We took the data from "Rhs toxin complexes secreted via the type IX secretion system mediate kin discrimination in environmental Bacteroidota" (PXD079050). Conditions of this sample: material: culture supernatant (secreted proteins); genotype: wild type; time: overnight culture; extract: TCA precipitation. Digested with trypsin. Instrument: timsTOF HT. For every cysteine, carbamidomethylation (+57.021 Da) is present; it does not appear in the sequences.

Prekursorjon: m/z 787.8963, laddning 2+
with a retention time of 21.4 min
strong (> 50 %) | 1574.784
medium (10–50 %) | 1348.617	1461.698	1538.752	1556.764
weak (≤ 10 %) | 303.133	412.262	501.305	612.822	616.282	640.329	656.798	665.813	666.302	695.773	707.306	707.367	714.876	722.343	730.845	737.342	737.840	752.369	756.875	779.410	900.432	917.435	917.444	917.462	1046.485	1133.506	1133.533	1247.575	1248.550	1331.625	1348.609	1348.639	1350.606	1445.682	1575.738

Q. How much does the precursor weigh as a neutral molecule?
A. A neutral mass of 1573.778 Da follows from (m/z − 1.00728) × 2.

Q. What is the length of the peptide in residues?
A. Number of residues: 13.

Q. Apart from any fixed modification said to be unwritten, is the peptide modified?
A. No.

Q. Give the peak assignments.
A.
  412.262 y3 +KHK
  917.444 y7
  1046.485 y8 +E
  1133.533 y9 +S
  1247.575 y10 +N
  1348.609 y11 +T
  1461.698 y12 +L
  752.369 y6-H2O
  900.432 y7-NH3
  665.813 y11-H2O 2+
  666.302 y11-NH3 2+
  722.343 y12-H2O 2+
  640.329 b6-H2O
  917.435 b8-NH3
  1574.784 precursor

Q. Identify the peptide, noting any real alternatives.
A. ILTNSEFENDKHK
Match confidence: 99%
Next best: n/a

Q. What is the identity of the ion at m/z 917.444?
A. m/z 917.444 represents y7, namely the last 7 residues (FENDKHK), charge 1+.

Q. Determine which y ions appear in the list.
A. y3, y7, y8, y9, y10, y11 and y12.

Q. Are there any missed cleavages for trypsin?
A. 1 found, after K11.